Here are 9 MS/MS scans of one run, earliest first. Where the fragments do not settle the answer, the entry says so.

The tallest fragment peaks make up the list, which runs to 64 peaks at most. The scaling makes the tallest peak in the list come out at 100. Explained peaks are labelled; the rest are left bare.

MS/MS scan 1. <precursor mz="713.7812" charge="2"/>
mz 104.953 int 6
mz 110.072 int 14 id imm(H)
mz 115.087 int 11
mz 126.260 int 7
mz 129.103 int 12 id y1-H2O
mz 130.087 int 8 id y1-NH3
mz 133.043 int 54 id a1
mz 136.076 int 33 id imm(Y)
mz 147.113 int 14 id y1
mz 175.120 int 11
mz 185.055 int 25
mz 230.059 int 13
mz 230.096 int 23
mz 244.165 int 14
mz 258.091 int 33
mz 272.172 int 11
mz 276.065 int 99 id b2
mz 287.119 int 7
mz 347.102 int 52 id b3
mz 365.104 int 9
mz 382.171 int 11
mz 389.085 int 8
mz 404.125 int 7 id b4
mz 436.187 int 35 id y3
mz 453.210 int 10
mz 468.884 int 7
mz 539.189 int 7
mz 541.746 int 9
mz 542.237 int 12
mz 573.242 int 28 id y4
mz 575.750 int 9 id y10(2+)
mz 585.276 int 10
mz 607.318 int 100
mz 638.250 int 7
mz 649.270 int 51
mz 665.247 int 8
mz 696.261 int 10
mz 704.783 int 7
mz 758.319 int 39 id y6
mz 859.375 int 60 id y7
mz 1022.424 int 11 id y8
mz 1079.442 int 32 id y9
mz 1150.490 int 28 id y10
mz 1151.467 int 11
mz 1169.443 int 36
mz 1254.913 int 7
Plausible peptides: {"C[Carbamidomethyl]DAGYTGQHC[Carbamidomethyl]EK with an M+1 precursor": 0.99}

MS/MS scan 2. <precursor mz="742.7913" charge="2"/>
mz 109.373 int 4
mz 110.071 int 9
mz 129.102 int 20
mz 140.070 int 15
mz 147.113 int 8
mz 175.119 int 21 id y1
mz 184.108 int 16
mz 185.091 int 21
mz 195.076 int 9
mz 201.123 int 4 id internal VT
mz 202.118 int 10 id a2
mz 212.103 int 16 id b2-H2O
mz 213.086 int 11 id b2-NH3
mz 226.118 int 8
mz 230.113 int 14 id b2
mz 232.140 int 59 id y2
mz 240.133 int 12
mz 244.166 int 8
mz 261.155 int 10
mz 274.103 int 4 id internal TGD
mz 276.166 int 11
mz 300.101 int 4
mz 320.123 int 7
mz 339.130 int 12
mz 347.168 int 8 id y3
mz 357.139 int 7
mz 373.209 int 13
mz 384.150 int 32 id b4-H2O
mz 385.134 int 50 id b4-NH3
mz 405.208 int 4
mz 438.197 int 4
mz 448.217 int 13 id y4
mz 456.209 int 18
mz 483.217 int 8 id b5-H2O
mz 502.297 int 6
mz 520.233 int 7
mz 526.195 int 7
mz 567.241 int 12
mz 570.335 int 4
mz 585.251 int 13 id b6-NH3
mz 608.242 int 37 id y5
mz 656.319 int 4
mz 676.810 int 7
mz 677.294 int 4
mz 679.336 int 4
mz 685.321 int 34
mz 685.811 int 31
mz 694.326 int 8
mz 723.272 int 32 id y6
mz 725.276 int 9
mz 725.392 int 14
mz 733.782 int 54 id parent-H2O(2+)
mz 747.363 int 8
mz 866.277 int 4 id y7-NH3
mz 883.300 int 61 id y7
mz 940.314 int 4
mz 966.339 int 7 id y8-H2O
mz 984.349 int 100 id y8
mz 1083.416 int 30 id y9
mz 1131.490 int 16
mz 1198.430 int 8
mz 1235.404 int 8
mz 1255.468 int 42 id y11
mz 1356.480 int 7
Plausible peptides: {"QTGDVTC[Carbamidomethyl]N[Deamidated]C[Carbamidomethyl]TDGR": 0.99}

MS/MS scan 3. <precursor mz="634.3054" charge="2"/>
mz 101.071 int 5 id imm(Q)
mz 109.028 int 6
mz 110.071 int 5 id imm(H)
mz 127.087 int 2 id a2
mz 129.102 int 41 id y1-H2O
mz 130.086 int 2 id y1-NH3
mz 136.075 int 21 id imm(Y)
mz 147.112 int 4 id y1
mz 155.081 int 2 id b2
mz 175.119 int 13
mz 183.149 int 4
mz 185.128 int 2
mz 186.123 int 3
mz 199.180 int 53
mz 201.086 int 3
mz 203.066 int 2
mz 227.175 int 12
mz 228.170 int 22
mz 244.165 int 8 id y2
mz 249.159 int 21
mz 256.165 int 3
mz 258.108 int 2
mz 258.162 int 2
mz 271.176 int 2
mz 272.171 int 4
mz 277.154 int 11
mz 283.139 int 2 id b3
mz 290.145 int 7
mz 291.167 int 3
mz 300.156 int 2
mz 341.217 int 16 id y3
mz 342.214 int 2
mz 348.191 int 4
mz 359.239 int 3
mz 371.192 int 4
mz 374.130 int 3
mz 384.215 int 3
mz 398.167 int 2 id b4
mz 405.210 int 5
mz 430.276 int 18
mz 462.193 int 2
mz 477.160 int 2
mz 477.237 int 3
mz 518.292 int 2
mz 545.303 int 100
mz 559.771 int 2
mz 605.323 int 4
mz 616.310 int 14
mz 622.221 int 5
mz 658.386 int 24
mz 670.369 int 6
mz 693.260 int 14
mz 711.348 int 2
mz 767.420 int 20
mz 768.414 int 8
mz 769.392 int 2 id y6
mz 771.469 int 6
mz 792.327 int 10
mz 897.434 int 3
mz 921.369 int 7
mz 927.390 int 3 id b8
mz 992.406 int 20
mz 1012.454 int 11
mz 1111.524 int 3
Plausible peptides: {"PGQDTYQHPPK": 0.80}

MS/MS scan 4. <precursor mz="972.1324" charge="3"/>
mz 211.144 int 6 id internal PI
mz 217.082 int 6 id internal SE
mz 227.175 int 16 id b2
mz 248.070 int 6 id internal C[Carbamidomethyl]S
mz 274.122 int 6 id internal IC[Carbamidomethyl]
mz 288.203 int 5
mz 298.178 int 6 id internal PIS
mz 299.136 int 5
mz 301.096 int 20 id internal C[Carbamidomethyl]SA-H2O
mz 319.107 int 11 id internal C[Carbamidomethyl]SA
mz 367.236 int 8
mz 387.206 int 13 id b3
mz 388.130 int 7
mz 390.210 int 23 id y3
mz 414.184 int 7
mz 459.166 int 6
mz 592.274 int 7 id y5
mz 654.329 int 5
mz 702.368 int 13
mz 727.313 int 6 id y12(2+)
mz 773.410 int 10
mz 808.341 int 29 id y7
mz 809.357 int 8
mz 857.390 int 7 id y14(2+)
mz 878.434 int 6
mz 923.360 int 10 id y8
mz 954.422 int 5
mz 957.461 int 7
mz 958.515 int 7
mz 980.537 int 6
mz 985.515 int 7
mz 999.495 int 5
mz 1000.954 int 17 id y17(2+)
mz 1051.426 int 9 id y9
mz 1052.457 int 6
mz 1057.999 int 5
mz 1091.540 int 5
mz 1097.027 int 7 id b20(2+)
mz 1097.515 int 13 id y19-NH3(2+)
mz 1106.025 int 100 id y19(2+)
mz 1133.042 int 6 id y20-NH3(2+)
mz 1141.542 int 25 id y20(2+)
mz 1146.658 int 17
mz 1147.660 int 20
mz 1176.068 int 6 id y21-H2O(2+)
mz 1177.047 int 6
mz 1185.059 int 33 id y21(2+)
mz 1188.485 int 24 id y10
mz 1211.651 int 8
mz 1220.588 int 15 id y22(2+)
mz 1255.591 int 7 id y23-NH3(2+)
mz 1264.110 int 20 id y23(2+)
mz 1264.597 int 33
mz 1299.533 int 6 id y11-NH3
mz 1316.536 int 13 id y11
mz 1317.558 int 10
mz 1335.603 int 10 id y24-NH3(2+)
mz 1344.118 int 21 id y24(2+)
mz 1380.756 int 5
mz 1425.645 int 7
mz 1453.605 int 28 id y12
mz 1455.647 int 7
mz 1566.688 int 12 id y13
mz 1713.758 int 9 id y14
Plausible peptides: {"IIC[Carbamidomethyl]SASAPISSLFLHQHQDSESDQSR with an M+1 precursor": 0.99}

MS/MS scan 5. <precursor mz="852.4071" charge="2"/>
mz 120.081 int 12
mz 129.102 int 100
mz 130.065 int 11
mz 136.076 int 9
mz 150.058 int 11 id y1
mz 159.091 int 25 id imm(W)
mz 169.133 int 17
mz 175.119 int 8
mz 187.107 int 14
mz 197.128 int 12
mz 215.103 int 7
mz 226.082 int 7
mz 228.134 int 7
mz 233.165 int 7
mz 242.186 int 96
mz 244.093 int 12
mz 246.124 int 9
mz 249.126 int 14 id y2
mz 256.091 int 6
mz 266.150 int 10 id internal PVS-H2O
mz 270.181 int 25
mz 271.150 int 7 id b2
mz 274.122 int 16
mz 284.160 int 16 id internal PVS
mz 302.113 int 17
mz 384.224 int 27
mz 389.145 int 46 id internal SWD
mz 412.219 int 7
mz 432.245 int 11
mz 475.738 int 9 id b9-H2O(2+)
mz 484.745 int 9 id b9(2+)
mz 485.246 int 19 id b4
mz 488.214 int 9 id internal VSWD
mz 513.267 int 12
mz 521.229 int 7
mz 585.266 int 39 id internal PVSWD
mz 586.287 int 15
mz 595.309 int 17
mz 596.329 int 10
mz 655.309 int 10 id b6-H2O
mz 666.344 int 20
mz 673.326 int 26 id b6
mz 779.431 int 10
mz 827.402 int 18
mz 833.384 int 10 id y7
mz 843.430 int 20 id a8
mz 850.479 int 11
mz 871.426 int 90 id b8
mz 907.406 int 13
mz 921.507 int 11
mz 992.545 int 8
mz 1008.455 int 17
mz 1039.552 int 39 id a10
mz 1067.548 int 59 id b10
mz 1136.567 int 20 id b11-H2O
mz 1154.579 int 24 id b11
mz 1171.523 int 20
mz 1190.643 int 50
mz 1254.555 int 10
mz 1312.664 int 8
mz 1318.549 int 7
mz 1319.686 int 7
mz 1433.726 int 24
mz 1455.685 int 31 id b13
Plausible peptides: {"NRVDTSPTPVSWDVM": 0.99}

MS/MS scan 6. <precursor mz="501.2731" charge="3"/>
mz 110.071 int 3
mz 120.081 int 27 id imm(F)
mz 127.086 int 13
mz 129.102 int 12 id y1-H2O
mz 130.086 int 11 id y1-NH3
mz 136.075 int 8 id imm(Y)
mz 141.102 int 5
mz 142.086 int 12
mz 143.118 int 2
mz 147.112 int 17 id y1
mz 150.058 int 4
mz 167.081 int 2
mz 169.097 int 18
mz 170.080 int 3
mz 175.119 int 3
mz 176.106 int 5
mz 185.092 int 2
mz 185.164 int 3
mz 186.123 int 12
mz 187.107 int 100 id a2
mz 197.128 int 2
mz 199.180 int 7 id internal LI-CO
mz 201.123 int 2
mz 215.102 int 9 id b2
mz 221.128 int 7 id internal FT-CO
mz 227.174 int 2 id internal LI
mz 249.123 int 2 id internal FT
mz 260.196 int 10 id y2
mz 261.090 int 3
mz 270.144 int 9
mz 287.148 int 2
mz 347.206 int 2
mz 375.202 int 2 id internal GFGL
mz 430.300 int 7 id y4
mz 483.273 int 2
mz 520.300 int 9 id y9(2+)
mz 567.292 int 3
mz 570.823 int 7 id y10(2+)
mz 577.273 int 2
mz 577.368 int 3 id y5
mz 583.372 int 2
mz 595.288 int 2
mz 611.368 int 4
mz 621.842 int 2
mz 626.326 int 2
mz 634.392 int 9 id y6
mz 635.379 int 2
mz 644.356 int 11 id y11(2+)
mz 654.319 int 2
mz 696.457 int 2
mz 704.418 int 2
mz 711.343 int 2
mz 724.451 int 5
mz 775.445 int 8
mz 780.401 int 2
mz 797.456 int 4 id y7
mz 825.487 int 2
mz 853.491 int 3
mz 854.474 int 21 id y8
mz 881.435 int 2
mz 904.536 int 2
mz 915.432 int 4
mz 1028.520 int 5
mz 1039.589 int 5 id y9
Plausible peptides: {"DVFTK[Carbamidomethyl]GYGFGLIK": 0.90}

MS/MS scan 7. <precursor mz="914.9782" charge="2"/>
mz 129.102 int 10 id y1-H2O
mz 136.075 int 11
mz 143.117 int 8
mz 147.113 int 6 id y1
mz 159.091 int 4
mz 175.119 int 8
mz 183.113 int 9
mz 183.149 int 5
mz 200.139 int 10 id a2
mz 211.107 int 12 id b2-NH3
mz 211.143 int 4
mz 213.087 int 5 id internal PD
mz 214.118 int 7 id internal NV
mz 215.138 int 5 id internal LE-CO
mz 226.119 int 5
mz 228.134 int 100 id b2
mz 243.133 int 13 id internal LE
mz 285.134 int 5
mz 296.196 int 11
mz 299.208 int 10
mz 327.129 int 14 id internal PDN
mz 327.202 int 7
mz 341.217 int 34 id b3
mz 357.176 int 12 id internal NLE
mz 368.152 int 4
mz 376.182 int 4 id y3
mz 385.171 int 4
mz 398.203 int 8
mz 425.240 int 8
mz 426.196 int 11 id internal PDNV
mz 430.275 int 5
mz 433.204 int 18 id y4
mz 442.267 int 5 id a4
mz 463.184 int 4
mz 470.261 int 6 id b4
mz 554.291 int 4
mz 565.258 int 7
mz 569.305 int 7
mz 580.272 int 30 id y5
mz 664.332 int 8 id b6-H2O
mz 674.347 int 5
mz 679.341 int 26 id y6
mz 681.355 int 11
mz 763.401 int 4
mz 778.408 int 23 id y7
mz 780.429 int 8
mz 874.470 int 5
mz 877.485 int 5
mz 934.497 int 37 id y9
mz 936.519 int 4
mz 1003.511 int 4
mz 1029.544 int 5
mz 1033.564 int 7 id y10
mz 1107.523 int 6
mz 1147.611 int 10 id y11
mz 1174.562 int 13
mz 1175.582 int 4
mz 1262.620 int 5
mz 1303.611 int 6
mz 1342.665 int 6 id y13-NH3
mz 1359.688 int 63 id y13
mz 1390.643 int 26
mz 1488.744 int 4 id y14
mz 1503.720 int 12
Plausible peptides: {"LNLEPDNVGVVVFGNDK": 0.99}

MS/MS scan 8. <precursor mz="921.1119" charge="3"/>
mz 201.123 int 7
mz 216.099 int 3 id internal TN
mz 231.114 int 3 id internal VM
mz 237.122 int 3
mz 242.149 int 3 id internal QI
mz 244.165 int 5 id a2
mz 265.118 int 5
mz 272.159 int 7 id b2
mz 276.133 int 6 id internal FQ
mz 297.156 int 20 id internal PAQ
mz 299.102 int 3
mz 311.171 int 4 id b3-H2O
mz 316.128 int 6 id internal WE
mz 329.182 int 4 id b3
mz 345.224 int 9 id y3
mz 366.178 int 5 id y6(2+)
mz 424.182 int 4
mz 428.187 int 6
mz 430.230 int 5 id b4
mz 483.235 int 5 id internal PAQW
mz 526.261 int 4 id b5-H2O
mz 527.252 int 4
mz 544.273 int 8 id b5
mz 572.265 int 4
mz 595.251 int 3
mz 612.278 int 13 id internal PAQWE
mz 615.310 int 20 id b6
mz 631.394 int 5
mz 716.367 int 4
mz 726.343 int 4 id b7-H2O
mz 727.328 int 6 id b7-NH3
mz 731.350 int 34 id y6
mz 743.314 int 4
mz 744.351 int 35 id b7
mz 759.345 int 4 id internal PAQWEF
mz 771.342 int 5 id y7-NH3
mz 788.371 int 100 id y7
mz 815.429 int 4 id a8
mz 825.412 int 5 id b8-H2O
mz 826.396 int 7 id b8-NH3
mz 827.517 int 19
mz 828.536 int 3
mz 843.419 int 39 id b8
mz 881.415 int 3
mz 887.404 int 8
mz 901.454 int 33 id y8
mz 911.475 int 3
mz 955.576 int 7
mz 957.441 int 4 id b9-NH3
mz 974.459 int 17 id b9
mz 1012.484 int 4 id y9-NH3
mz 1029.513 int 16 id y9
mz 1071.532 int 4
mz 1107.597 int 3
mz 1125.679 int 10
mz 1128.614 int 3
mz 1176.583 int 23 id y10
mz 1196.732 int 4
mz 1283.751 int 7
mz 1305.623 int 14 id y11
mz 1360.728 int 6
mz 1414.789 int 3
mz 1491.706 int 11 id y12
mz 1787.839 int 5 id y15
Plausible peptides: {"[Carbamidomethyl]-ITGTNAEVMPAQWEFQIGPC[Carbamidomethyl]EGIR": 0.70}

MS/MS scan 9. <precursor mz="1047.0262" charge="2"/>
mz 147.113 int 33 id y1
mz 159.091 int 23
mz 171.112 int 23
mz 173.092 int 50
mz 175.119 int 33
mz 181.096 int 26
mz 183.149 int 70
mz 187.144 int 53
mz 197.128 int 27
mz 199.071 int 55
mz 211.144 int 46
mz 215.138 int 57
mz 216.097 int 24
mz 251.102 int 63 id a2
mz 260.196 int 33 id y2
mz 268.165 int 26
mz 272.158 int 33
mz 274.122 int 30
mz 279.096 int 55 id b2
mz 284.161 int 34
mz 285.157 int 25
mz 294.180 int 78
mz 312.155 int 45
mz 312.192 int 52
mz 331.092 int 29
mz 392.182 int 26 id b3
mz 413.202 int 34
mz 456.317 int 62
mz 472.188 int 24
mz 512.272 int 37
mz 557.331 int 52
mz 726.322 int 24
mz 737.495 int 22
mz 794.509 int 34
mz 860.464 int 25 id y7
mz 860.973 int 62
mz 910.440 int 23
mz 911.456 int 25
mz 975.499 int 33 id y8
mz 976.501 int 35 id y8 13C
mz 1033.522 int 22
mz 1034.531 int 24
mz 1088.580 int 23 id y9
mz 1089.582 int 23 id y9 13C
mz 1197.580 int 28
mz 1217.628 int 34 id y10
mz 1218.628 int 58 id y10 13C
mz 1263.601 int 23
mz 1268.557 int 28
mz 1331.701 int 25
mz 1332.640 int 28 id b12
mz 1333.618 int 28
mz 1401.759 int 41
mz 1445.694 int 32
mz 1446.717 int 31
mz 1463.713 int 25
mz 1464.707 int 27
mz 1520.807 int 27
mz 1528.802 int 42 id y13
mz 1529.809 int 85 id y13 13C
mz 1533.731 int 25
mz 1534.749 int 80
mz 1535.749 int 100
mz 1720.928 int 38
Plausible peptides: {"DYLGNPTIEIDTQLEELK with an M+2 precursor": 0.50, "DYLGN[Deamidated]PTIEIDTQLEELK with an M+1 precursor": 0.45}
The 1 Da shift has two readings: isotope or deamidation.

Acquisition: The sample derives from Mus musculus. Recorded for this sample: genotype: wild type. Proteins were cut into peptides with trypsin. These are HCD spectra acquired on Q Exactive Plus.